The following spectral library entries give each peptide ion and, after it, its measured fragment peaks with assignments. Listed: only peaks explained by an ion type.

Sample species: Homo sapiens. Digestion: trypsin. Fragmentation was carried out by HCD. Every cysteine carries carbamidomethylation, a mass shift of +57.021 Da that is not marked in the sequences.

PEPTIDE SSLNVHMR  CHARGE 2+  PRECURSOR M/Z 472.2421
(72.081; 6) [imm. V] / (86.097; 100) [imm. L/I]
(87.056; 4) [imm. N] / (110.072; 12) [imm. H]
(147.076; 25) [a(2)] / (157.061; 3) [b(2)-H2O]
(173.128; 12) [SL-CO internal] / (175.072; 24) [b(2)]
(175.119; 19) [y(1)] / (201.124; 4) [SL internal]
(228.135; 14) [LN internal] / (270.144; 20) [b(3)-H2O]
(306.159; 20) [y(2)] / (315.166; 5) [SLN internal]
(328.669; 11) [y(5)^2+] / (376.696; 4) [y(6)-NH3^2+]
(385.211; 16) [y(6)^2+] / (402.199; 9) [b(4)]
(428.727; 13) [y(7)^2+] / (443.218; 54) [y(3)]
(463.237; 4) [precursor-H2O^2+] / (463.730; 8) [precursor-NH3^2+]
(542.287; 32) [y(4)] / (639.304; 7) [y(5)-NH3]
(656.330; 52) [y(5)] / (752.387; 3) [y(6)-NH3]
(769.416; 16) [y(6)]
ID confidence: 99%

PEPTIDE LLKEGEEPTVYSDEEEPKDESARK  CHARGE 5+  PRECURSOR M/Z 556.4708
(102.055; 33) [imm. E] / (129.102; 34) [y(1)-H2O]
(136.076; 100) [imm. Y] / (147.113; 9) [y(1)]
(171.113; 11) [PT-CO internal] / (199.107; 13) [PT internal]
(199.181; 26) [a(2)] / (227.176; 14) [b(2)]
(286.662; 9) [y(5)-H2O^2+] / (465.754; 45) [y(8)^2+]
(521.267; 16) [y(9)-H2O^2+] / (594.796; 26) [y(10)^2+]
(650.313; 17) [y(11)-H2O^2+] / (659.320; 30) [y(11)^2+]
(660.649; 9) [y(17)^3+] / (670.377; 10) [b(6)]
(705.352; 17) [y(6)] / (716.836; 40) [y(12)^2+]
(760.348; 94) [y(13)^2+] / (799.418; 20) [b(7)]
(841.878; 66) [y(14)^2+] / (891.410; 16) [y(15)^2+]
(930.499; 32) [y(8)] / (979.500; 10) [b(9)-H2O]
ID confidence: 99%